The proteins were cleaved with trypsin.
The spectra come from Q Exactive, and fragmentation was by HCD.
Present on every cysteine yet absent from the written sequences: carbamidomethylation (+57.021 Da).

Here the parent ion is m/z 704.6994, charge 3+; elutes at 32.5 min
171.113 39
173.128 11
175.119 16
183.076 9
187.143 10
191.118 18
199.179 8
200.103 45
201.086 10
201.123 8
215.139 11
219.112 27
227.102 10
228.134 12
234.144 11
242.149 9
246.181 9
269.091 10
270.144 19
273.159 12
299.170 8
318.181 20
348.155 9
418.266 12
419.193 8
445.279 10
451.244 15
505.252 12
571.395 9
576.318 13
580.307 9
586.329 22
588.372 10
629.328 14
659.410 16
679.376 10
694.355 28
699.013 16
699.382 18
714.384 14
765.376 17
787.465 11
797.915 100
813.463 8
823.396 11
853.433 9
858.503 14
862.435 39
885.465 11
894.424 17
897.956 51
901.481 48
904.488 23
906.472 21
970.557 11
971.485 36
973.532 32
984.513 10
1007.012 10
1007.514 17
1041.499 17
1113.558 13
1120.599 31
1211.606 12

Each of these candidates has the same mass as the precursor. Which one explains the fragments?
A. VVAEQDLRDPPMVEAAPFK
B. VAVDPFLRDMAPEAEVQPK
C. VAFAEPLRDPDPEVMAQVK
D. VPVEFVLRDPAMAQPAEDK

Pick C, VAFAEPLRDPDPEVMAQVK.

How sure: 99%
What each peak is:
b_2	171.113
y_2	246.181
internal-AQV	299.170
b_3	318.181
internal-FAE	348.155
internal-AFAE	419.193
y_4	445.279
y_8 2+	451.244
y_5	576.318
internal-PLRDPD	694.355
y_14 2+	797.915
y_15-H2O 2+	853.433
y_15 2+	862.435
y_16 2+	897.956
y_8	901.481
y_17 2+	971.485
y_18 2+	1007.012
y_18 2+ iso1	1007.514
y_10	1113.558
b_11	1211.606